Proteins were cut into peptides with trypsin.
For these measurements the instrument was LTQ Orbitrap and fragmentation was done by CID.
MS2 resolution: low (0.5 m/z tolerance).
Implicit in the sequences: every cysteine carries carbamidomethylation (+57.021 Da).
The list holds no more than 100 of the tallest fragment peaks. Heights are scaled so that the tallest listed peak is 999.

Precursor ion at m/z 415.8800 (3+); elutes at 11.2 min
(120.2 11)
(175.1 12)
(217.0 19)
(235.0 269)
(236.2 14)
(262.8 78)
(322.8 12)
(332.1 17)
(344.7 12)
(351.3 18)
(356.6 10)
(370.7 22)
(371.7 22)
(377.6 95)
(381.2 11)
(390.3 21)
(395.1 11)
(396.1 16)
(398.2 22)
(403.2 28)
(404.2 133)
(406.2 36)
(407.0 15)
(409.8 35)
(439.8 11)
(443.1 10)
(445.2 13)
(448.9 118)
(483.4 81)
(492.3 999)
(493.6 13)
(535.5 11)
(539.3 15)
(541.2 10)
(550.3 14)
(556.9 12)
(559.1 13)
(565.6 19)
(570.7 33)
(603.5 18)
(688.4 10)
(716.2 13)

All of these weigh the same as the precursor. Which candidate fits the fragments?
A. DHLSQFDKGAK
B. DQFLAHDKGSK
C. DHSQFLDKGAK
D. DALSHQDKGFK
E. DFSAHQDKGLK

(E)
Matching the b and y ions to the spectrum gives 3 for A, 4 for B, 4 for C, 4 for D and 9 for E.

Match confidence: 99%
Fragment assignments: 448.9 is y8(2+), 492.3 is y9(2+), 377.6 is y10(3+), 483.4 is y9-18(2+), 403.2 is b4-18, 235.0 is a2, 404.2 is y7-18(2+) or b4-17